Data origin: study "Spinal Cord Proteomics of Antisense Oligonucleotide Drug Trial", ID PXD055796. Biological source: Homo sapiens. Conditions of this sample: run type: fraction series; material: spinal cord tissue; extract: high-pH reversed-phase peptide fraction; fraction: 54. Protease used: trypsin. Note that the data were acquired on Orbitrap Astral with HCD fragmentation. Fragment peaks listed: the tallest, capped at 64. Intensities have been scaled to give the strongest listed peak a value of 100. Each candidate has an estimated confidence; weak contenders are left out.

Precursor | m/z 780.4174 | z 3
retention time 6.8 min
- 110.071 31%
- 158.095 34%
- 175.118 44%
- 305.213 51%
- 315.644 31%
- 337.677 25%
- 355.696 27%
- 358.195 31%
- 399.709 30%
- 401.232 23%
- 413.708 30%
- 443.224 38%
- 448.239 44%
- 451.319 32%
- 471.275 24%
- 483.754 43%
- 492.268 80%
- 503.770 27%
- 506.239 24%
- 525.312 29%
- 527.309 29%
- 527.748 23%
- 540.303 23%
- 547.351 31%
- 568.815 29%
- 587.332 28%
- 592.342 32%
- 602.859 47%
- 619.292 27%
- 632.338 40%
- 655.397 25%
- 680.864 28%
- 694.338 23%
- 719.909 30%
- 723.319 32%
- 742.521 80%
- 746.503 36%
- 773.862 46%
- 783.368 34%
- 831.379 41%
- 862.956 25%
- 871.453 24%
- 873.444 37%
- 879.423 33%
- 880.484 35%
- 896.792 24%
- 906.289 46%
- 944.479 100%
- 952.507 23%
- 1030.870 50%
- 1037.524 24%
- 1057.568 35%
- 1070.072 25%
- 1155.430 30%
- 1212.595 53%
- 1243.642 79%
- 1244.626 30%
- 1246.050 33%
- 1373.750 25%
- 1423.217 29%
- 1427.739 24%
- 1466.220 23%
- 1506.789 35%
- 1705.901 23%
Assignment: [TMTpro]-QRHGQ[Deamidated]ALGELAEQLEQAR
Reliability: long shot, 30%
Also possible: [TMTpro]-QR[Deamidated]HGQALGELAEQLEQAR, long shot, 20%; [TMTpro]-Q[Deamidated]RHGQALGELAEQLEQAR, long shot, 10%; anything else, toss-up, 40%
Precursor neutral mass: 2338.230 Da
Identified fragments (top candidate):
ion	m/z
y(1) +R	175.118
y(7)	873.444
y(8) +A	944.479
y(9) +L	1057.568
y(11) +GE	1243.642
y(13) +AL	1427.739
b(6)++	492.268
y(1)-NH3	158.095
b(5)-NH3++	448.239
b(6)-NH3++	483.754
b(7)-NH3++	540.303
b(8)-NH3++	568.815
b(13)-H2O	1705.901
imm H	110.071
tag ion	305.213